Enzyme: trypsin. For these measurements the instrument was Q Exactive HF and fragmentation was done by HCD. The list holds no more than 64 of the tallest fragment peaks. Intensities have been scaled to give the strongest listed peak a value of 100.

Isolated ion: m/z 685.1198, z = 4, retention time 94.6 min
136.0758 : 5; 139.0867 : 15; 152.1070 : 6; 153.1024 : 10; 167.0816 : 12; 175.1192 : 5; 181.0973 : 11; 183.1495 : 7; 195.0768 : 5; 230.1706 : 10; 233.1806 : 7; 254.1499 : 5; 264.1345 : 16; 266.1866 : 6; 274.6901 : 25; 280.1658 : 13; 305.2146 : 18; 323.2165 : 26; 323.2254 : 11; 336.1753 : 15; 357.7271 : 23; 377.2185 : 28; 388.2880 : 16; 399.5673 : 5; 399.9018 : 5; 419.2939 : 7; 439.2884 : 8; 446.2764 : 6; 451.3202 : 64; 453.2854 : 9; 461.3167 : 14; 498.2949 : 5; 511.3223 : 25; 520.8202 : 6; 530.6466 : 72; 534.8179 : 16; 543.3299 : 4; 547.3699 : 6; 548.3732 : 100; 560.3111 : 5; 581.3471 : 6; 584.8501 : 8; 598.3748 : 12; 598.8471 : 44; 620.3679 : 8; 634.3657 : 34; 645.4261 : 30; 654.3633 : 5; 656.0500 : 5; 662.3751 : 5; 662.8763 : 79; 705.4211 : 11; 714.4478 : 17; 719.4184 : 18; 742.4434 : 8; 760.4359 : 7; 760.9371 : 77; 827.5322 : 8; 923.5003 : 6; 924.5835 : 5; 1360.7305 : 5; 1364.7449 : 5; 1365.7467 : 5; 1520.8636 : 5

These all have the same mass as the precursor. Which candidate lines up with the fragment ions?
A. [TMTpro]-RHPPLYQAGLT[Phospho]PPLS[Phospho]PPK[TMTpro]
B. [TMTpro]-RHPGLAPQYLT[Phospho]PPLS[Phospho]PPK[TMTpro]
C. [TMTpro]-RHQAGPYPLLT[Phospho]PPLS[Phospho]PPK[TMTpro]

A - [TMTpro]-RHPPLYQAGLT[Phospho]PPLS[Phospho]PPK[TMTpro].

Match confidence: very high
Interpreted peaks: 136.0758 immonium Y | 274.6901 y(2) 2+ | 305.2146 whole tag | 323.2165 y(3) 2+ | 357.7271 y(4)-H3PO4 2+ | 399.5673 b(7) 3+ | 399.9018 b(7) 3+ isotope | 451.3202 y(1) | 453.2854 b(5) 2+ | 461.3167 b(1) | 511.3223 y(7)-H3PO4 2+ | 534.8179 b(6) 2+ | 548.3732 y(2) | 560.3111 y(7) 2+ | 581.3471 b(2)-NH3 | 598.3748 b(2) | 598.8471 b(7) 2+ | 634.3657 b(8) 2+ | 645.4261 y(3) | 654.3633 b(9)-NH3 2+ | 662.8763 b(9) 2+ | 714.4478 y(4)-H3PO4 | 719.4184 b(10) 2+ | 760.9371 b(11)-H3PO4 2+ | 827.5322 y(5)-H3PO4 | 924.5835 y(6)-H3PO4 | 1520.8636 b(11)-H3PO4